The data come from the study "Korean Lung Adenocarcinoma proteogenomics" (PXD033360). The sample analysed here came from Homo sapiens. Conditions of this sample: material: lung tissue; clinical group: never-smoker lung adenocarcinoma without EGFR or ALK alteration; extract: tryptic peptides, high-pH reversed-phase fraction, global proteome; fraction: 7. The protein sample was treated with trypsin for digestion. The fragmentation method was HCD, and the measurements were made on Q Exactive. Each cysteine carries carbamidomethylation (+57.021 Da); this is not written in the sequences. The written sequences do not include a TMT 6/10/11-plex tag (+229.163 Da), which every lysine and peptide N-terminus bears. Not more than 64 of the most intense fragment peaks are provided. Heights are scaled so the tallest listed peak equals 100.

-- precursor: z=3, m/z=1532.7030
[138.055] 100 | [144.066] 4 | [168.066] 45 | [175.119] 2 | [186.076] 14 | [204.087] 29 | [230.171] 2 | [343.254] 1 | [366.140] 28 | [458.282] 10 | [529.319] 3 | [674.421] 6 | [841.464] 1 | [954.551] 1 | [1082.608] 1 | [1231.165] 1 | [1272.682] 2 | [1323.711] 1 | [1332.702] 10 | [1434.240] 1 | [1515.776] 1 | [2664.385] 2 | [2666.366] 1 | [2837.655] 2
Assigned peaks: 138.055 -> ox HexNAc fragment; 144.066 -> ox HexNAc fragment; 168.066 -> ox HexNAc-2H2O; 175.119 -> y(1); 186.076 -> ox HexNAc-H2O; 204.087 -> ox HexNAc; 230.171 -> tag ion; 343.254 -> b(1); 366.140 -> ox HexHexNAc; 458.282 -> b(2); 529.319 -> b(3); 674.421 -> y(6); 841.464 -> b(6); 954.551 -> b(7); 1082.608 -> b(8); 1231.165 -> Y0 2+; 1332.702 -> Y1 2+; 1434.240 -> Y2 2+; 2664.385 -> Y1
Peptide call: LDAPTNLQFVNETDSTVLVR with an N-glycan of about 2134 Da, composition not settled, taking the precursor as the M+1 isotope peak
ID confidence: 90%
Could also be: nothing close
Measured neutral mass: 4595.087 Da